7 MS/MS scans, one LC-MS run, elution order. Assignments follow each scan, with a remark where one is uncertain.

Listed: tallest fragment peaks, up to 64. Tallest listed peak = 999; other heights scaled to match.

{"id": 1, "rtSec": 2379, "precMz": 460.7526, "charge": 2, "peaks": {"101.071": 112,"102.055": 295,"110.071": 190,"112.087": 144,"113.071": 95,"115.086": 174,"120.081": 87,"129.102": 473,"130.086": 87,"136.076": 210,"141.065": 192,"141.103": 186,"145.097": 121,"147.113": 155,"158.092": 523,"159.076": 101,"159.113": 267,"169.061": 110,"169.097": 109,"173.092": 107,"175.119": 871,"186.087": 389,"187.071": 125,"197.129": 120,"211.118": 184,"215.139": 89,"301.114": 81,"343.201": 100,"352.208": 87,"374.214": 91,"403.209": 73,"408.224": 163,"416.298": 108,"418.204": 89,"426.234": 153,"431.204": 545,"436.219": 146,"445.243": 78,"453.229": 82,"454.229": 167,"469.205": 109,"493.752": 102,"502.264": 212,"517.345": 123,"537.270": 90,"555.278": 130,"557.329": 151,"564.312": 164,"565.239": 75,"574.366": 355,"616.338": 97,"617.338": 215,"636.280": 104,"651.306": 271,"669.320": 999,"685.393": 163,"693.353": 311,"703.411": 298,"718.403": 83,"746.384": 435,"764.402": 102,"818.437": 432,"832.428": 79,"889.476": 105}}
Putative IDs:
1. AREFLER, medium
Interpreted peaks:
102.055,E immonium
112.087,R-NH3 immonium
120.081,F immonium
158.092,y1-NH3
175.119,y1
211.118,b2-NH3
564.312,y4
617.338,b5
693.353,y5
746.384,b6
832.428,y6-NH3

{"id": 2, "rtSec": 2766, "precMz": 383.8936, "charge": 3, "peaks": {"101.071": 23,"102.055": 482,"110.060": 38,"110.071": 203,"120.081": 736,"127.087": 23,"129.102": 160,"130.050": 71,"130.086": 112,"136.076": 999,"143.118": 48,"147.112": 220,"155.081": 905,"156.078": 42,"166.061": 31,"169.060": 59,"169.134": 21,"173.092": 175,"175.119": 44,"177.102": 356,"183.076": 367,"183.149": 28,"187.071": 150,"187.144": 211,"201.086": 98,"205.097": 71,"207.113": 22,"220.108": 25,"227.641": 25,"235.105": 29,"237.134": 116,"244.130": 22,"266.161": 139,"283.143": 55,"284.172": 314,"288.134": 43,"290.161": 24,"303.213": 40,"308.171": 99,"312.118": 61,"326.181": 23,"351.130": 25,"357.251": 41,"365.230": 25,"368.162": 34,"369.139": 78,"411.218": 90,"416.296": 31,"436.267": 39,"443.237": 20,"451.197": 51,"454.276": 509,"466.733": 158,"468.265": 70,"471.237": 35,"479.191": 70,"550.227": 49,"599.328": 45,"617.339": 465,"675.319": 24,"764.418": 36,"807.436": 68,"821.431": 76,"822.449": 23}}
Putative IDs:
1. TIKDEFLKR, low
Interpreted peaks:
102.055,E immonium
120.081,F immonium
175.119,y1
187.144,a2
303.213,y2
416.296,y3
468.265,y7^2
807.436,y6

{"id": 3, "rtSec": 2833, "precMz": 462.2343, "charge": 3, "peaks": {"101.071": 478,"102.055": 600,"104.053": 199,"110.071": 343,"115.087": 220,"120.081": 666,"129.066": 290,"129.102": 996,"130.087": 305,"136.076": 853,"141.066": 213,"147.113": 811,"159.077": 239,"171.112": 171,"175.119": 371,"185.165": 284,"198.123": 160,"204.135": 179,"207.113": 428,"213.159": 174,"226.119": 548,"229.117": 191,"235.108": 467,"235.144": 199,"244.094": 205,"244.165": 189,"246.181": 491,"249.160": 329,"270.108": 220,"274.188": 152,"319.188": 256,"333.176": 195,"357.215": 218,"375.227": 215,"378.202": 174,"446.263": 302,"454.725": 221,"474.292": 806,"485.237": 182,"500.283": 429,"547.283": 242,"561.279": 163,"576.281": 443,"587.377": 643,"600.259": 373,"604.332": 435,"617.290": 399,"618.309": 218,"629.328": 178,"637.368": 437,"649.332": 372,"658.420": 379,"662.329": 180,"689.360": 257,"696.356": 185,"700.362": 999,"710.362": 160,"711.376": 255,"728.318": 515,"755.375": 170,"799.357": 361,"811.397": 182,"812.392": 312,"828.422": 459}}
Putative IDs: no confident match

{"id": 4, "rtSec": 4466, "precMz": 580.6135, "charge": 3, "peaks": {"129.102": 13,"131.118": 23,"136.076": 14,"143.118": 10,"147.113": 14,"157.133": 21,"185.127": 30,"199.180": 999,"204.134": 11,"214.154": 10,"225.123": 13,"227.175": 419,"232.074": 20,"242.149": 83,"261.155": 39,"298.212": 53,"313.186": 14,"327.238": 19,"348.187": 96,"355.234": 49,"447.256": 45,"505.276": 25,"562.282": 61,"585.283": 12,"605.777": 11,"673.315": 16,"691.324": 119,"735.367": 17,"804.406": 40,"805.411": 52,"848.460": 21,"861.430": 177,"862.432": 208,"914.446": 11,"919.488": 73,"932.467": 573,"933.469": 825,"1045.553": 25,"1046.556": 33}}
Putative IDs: not identified
Part of the spectrum fits: LIAGLEDVSGGK, 2+, precursor 579.82. Ions: y1 147.113, y2 204.134, b2 227.175, y3 261.155, b3 298.212, y4 348.187, b4 355.234, y5 447.256, y6 562.282, y7 691.324, y8 804.406, y9 861.430, y10 932.467, y11 1045.553

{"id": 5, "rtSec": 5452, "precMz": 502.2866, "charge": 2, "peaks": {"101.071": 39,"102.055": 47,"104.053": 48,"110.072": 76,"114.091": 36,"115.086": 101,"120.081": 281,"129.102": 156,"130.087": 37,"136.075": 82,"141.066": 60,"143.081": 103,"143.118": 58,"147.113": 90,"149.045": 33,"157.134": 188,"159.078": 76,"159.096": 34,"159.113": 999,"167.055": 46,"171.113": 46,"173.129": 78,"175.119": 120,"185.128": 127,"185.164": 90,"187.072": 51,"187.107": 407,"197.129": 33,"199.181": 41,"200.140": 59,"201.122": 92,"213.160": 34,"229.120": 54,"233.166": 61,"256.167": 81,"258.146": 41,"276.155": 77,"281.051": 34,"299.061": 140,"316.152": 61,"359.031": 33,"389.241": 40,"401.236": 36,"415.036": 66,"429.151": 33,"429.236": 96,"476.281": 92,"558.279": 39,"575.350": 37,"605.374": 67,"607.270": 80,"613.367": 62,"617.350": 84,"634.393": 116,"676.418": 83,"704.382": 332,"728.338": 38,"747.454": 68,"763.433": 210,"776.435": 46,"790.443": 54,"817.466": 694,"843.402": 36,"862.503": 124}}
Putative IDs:
1. SVLSDLIEK, fairly high
Modified residues: none
Interpreted peaks:
102.055,E immonium
129.102,y1-H2O
130.087,y1-NH3
147.113,y1
159.113,a2
173.129,internal LS-CO
185.164,internal VL-CO
187.107,b2
201.122,internal LS
213.160,internal VL
229.120,internal DL
258.146,y2-H2O
276.155,y2
316.152,internal LSD
389.241,y3
429.236,internal LSDL
617.350,y5
704.382,y6
817.466,y7

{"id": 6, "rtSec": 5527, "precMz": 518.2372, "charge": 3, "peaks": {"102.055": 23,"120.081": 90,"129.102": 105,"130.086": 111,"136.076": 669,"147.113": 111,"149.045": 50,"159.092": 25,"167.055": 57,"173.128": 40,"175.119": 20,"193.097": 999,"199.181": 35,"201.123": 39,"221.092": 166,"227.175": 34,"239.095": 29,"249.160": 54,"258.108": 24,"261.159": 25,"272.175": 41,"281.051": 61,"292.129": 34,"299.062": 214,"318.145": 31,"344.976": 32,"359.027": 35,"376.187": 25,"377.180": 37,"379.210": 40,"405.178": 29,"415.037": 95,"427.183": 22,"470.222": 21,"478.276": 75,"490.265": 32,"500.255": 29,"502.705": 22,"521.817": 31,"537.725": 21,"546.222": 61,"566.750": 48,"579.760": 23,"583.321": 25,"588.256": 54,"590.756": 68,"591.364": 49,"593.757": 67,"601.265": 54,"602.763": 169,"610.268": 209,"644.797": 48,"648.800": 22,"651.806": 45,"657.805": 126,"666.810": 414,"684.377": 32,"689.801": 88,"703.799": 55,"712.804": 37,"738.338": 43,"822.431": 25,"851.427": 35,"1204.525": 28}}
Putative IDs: unidentified

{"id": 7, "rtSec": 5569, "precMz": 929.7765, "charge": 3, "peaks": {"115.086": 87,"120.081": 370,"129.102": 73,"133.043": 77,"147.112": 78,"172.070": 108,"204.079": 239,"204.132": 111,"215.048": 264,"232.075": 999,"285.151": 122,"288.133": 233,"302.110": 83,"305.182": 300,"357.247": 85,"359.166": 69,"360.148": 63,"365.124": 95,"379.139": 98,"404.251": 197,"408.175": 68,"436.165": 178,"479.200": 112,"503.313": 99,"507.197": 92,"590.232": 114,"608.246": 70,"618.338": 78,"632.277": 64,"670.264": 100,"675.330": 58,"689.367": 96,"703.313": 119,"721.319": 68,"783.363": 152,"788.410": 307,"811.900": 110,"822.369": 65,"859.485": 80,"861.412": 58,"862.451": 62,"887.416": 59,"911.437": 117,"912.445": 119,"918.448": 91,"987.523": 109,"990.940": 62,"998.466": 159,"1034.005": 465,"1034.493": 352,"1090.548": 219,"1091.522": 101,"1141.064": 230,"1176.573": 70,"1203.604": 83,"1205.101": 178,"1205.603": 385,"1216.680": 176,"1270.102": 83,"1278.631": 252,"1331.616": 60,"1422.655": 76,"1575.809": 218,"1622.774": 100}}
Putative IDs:
1. AC(cam)FGATLAC(cam)NVGPHQTDQGIADVVTGK, high
Modified residues: carbamidomethylation on C2 and carbamidomethylation on C9
Interpreted peaks:
120.081,F immonium
129.102,y1-H2O
133.043,C(cam) immonium
147.112,y1
204.079,a2
204.132,y2
232.075,b2
305.182,y3
365.124,internal C(cam)FG
379.139,b3
404.251,y4
436.165,b4
503.313,y5
507.197,b5
590.232,b6-H2O
608.246,b6
618.338,y6
689.367,y7
703.313,b7-H2O
721.319,b7
811.900,y16^2
859.485,y9
918.448,y18^2
987.523,y10
998.466,y19^2
1034.005,y20^2
1090.548,y21^2
1141.064,y22^2
1176.573,y23^2
1203.604,y12
1205.101,y24^2
1205.603,y24^2 13C
1270.102,y25-NH3^2
1278.631,y25^2
1622.774,y16

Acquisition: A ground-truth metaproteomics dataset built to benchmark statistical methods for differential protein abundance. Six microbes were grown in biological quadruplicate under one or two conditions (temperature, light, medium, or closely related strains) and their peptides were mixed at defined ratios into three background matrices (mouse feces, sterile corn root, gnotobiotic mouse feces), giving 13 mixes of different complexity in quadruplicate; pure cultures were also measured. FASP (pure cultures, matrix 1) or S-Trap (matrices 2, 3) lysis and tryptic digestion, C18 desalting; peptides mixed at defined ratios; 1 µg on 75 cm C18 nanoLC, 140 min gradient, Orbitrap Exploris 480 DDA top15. The sample was digested using trypsin. Instrument and fragmentation method: Orbitrap Exploris 480, HCD.